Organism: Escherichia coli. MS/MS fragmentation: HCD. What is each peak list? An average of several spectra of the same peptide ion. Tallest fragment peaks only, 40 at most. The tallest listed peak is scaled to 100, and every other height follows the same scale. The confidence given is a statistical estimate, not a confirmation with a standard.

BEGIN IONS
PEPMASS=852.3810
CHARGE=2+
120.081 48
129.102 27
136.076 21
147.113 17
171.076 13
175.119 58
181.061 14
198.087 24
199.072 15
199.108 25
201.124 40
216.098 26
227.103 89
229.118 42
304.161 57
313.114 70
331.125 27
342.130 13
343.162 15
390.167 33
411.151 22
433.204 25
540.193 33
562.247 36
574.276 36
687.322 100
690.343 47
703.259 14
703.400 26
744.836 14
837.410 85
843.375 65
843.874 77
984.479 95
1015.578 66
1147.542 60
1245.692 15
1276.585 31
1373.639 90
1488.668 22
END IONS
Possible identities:
1) QSDPEYFFKEEER, 0.99
PTMs: none | Formula: C76H106N18O27 | Backbone bonds with an ion: 11 of 12 | Order not fixed by the main ion series: Q1-S2
Annotation: 175.12 y1 | 304.16 y2 | 433.20 y3 | 562.25 y4 | 690.34 y5 | 837.41 y6 | 984.48 y7 | 1147.54 y8 | 574.28 y8^2 | 1276.59 y9 | 1373.64 y10 | 687.32 y10^2 | 1488.67 y11 | 744.84 y11^2 | 216.10 b2 | 331.13 b3 | 198.09 b2-H2O | 199.07 b2-NH3 | 313.11 b3-H2O | 411.15 b4-NH3 | 540.19 b5-NH3 | 703.26 b6-NH3 | 843.38 parent-H2O^2 | 843.87 parent-NH3^2 | 199.11 internal PE-CO | 227.10 internal PE | 342.13 internal DPE | 390.17 internal PEY | 120.08 F immonium | 136.08 Y immonium